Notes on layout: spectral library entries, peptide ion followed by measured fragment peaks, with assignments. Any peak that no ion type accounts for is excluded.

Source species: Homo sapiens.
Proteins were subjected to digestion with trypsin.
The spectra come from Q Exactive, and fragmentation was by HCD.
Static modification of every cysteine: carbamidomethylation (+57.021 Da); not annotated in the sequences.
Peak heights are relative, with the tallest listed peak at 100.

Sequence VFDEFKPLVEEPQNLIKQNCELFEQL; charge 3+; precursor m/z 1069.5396
101.071 | 19.9 (immonium Q)
102.055 | 15.5 (immonium E)
120.081 | 100.0 (immonium F)
132.102 | 17.6 (y1)
219.149 | 30.0 (a2)
226.118 | 23.2 (int PQ)
233.164 | 9.9 (int LF-CO)
240.098 | 70.1 (int EQ-H2O)
242.150 | 93.0 (y2-H2O)
243.134 | 84.8 (y2-NH3)
245.077 | 11.1 (int DE)
247.144 | 19.0 (b2)
249.123 | 23.5 (int EF-CO)
258.108 | 21.8 (int EQ)
260.160 | 58.5 (y2)
261.160 | 13.2 (int LF)
276.170 | 14.8 (int FK)
277.118 | 48.4 (int EF)
340.161 | 24.5 (int PQN)
362.171 | 20.0 (b3)
371.191 | 18.3 (y3-H2O)
372.174 | 20.3 (y3-NH3)
389.202 | 14.4 (y3)
392.144 | 24.8 (int FDE)
404.122 | 9.2 (int NCE)
405.176 | 25.6 (int FEQ)
453.245 | 17.1 (int PQNL)
491.213 | 31.7 (b4)
517.206 | 9.3 (int NCEL)
518.260 | 11.5 (y4-H2O)
536.271 | 11.5 (y4)
539.213 | 13.8 (int FDEF)
566.329 | 13.5 (int PQNLI)
568.297 | 18.8 (int PLVEE)
610.286 | 20.2 (a5)
638.280 | 33.3 (b5)
766.374 | 19.8 (b6)
836.914 | 9.9 (b14(2+))
893.455 | 28.3 (b15(2+))
976.512 | 15.9 (b8)
1075.580 | 31.6 (b9)
1078.074 | 9.0 (b18(2+))
1135.097 | 11.1 (b19(2+))
1204.623 | 26.7 (b10)
1271.121 | 9.1 (b21-NH3(2+))
1279.632 | 25.8 (b21(2+))
1308.623 | 19.0 (y10)
1333.665 | 75.9 (b11)
1898.989 | 15.6 (b16)
Confidence: 99%

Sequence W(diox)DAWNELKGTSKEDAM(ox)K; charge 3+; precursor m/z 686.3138
129.102 | 100.0 (y1-H2O)
130.086 | 13.7 (y1-NH3)
147.113 | 36.4 (y1)
159.091 | 80.4 (immonium W)
191.081 | 16.8 (a1)
294.147 | 17.5 (y2)
334.103 | 73.0 (b2)
357.176 | 16.0 (int NEL)
365.185 | 28.7 (y3)
405.140 | 28.1 (b3)
480.213 | 20.4 (y4)
491.728 | 17.8 (y9(2+))
555.776 | 17.5 (y10(2+))
609.253 | 20.1 (y5)
612.316 | 15.8 (y11(2+))
676.839 | 15.1 (y12(2+))
680.637 | 31.6 (precursor-NH3(3+))
701.861 | 42.5 (y13-CH4SO(2+))
725.350 | 19.9 (y13-NH3(2+))
733.860 | 81.7 (y13(2+))
794.901 | 33.9 (y14-CH4SO(2+))
818.389 | 17.2 (y14-NH3(2+))
824.377 | 14.3 (y7)
826.899 | 71.2 (y14(2+))
830.417 | 40.8 (y15-CH4SO(2+))
862.419 | 61.2 (y15(2+))
887.930 | 35.0 (y16-CH4SO(2+))
907.418 | 17.8 (y8-H2O)
911.421 | 14.8 (y16-NH3(2+))
918.449 | 32.0 (y9-CH4SO)
919.932 | 52.1 (y16(2+))
925.421 | 17.8 (y8)
982.447 | 66.9 (y9)
1110.544 | 22.7 (y10)
Confidence: 90%